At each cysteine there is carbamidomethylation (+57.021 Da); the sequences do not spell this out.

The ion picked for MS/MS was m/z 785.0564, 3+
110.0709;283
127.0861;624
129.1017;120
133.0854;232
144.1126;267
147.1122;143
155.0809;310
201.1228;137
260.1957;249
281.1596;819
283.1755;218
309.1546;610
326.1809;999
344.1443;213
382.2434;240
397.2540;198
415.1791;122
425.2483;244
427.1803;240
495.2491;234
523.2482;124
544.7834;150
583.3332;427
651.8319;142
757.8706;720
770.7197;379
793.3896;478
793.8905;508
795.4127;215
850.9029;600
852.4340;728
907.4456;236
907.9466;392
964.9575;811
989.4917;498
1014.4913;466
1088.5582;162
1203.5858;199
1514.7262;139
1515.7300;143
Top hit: (carb)-GPKVDIDAPDVDVHGPDWHLK
Certainty: 0.85
Could also be: GPK(carb)VDIDAPDVDVHGPDWHLK [0.15]
Modified residues: carbamylation on the N-terminus
Chemical formula: C105H157N29O33
Share of listed intensity explained: 79%
Cleavages seen: 16 of 20
Protein match: Neuroblast differentiation-associated protein AHNAK (AHNAK, Q09666)
Taxon: Homo sapiens
Stretches of unproven order: G1-K3, P9-D10, P16-D17
Assignments (top candidate):
- 147.1122: y1
- 260.1957: y2
- 397.2540: y3
- 583.3332: y4
- 795.4127: y6
- 852.4340: y7
- 989.4917: y8
- 495.2491: y8^2+
- 1088.5582: y9
- 544.7834: y9^2+
- 1203.5858: y10
- 651.8319: y11^2+
- 1514.7262: y13
- 757.8706: y13^2+
- 793.3896: y14^2+
- 850.9029: y15^2+
- 907.4456: y16^2+
- 964.9575: y17^2+
- 1014.4913: y18^2+
- 326.1809: b3
- 425.2483: b4
- 129.1017: y1-H2O
- 309.1546: b3-NH3
- 155.0809: b3-NH3^2+
- 523.2482: b5-NH3
- 344.1443: internal-DID
- 415.1791: internal-DIDA
- 427.1803: internal-PDVD
- 110.0709: imm H
- 793.8905: y14^2+ iso1
- 907.9466: y16^2+ iso1
- 1515.7300: y13 iso1

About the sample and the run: Origin (species): Homo sapiens. Digest: trypsin. Fragmentation by HCD.